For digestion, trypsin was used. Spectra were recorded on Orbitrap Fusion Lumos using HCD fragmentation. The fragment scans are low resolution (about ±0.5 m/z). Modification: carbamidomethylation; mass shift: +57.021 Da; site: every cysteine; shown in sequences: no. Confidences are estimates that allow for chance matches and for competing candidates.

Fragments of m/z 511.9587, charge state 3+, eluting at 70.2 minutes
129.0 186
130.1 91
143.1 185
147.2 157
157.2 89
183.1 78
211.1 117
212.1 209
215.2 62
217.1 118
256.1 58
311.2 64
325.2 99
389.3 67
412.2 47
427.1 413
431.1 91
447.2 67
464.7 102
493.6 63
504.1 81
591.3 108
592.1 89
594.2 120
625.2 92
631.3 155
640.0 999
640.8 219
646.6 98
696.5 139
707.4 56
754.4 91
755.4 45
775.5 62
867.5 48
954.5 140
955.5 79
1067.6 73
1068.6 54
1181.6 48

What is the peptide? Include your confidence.
1. AALPNLSLHLDLEK, probability 0.99

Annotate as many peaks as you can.
m/z 129.0: y1-H2O
m/z 143.1: b2
m/z 147.2: y1
m/z 256.1: b3
m/z 325.2: b7-H2O²⁺ or a4
m/z 389.3: y3
m/z 427.1: y11³⁺
m/z 464.7: y12³⁺
m/z 504.1: y4
m/z 591.3: y10²⁺
m/z 631.3: y11-NH3²⁺ or y11-H2O²⁺
m/z 640.0: y11²⁺
m/z 696.5: y12²⁺
m/z 754.4: y6
m/z 755.4: y6 isotope
m/z 867.5: y7
m/z 954.5: y8
m/z 955.5: y8 isotope
m/z 1067.6: y9
m/z 1068.6: y9 isotope
m/z 1181.6: y10

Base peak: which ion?
At m/z 640.0 the ion is y11²⁺, which denotes the last 11 residues (PNLSLHLDLEK), charge 2+.